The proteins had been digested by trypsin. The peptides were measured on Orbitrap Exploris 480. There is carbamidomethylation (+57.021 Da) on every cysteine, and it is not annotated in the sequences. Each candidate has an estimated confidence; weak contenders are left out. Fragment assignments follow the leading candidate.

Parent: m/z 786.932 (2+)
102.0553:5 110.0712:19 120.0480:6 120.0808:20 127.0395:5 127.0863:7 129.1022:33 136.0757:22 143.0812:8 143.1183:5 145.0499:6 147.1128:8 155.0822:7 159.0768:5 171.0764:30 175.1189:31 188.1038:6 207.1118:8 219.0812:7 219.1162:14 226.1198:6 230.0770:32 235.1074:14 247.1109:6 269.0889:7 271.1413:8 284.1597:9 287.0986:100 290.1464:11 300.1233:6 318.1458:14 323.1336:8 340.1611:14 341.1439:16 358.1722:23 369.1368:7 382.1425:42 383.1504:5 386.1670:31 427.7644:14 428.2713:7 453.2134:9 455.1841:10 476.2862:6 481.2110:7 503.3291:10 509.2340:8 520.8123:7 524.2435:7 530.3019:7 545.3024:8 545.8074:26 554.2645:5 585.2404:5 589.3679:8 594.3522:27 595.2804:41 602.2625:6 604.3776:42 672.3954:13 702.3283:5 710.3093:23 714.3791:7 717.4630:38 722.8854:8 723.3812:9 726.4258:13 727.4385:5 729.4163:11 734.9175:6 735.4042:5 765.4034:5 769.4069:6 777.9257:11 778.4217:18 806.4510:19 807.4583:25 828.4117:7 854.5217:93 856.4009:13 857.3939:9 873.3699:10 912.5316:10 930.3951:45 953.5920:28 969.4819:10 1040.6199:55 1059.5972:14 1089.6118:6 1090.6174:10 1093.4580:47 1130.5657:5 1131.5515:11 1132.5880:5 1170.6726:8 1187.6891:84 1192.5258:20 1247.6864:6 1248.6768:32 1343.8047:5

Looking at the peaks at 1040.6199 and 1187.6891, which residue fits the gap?
Here the gap is 147.0692, a match for phenylalanine (F) with its residue mass of 147.0684.

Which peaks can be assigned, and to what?
147.1128 y1+ +K
503.3291 y4+ +SLR
604.3776 y5+ +T
717.4630 y6+ +I
854.5217 y7+ +H
427.7644 y7++
953.5920 y8+ +V
1040.6199 y9+ +S
520.8123 y9++
1187.6891 y10+ +F
594.3522 y10++
672.3954 y12++ +GV
729.4163 y13++ +N
230.0770 b2+ +DN
287.0986 b3+ +G
386.1670 b4+ +V
856.4009 b8+
969.4819 b9+ +I
129.1022 y1-H2O+
1170.6726 y10-NH3+
269.0889 b3-H2O+
369.1368 b4-NH3+
602.2625 b6-H2O+
358.1722 a4+
777.9257 prec-H2O++
778.4217 prec-NH3++
271.1413 internal NGV
110.0712 immonium H
120.0808 immonium F

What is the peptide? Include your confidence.
DNGVFSVHITSLRK
Confidence: 99%
Runners-up: -
Further peaks fit a co-eluting peptide: YAM[Oxidation]VYGYNAAYDR, 2+, precursor 786.84. Ions: y1+ 175.1189, b2+ 235.1074, y2+ 290.1464, b3+ 382.1425, y3+ 453.2134, b4+ 481.2110, y4+ 524.2435, y5+ 595.2804